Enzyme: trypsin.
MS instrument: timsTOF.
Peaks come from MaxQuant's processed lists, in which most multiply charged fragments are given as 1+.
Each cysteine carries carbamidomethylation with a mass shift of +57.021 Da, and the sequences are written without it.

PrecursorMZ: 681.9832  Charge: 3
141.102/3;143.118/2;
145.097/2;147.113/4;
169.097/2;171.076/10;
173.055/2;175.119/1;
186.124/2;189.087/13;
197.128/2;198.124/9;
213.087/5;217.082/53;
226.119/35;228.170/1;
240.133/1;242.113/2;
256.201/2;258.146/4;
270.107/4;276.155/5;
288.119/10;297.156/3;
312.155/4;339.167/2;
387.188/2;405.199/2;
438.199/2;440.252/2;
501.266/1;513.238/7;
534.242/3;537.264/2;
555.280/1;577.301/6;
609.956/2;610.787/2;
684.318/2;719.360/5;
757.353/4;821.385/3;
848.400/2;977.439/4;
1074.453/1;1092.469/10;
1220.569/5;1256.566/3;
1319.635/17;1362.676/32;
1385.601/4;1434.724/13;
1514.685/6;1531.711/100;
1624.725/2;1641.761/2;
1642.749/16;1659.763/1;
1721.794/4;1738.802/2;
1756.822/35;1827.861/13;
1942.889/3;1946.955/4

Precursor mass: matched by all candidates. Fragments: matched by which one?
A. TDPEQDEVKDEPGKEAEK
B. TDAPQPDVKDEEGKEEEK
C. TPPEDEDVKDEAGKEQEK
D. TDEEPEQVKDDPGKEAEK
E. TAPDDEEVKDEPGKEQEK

Choice B, TDAPQPDVKDEEGKEEEK.

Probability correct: 0.99
Identified fragments: 141.102 = internal-AP-CO, 147.113 = y1, 169.097 = internal-AP, 186.124 = internal-GK, 189.087 = a2, 198.124 = internal-PQ-CO, 213.087 = internal-PD, 217.082 = b2, 226.119 = internal-PQ, 228.170 = internal-VK, 258.146 = y2-H2O, 270.107 = b3-H2O, 276.155 = y2, 288.119 = b3, 297.156 = internal-APQ, 312.155 = internal-PDV, 387.188 = y3-H2O, 405.199 = y3, 438.199 = internal-PQPD, 440.252 = internal-PDVK, 534.242 = y4, 537.264 = internal-PQPDV, 555.280 = internal-PDVKD, 609.956 = y16^3, 610.787 = y10^2, 684.318 = internal-PDVKDE, 719.360 = y6, 757.353 = y13-H2O^2, 821.385 = y14-H2O^2, 848.400 = y7, 977.439 = y8, 1074.453 = y9-H2O, 1092.469 = y9, 1220.569 = y10, 1319.635 = y11, 1514.685 = y13-NH3, 1531.711 = y13, 1641.761 = y14-H2O, 1642.749 = y14-NH3, 1659.763 = y14, 1738.802 = y15-H2O, 1756.822 = y15, 1827.861 = y16, 1942.889 = y17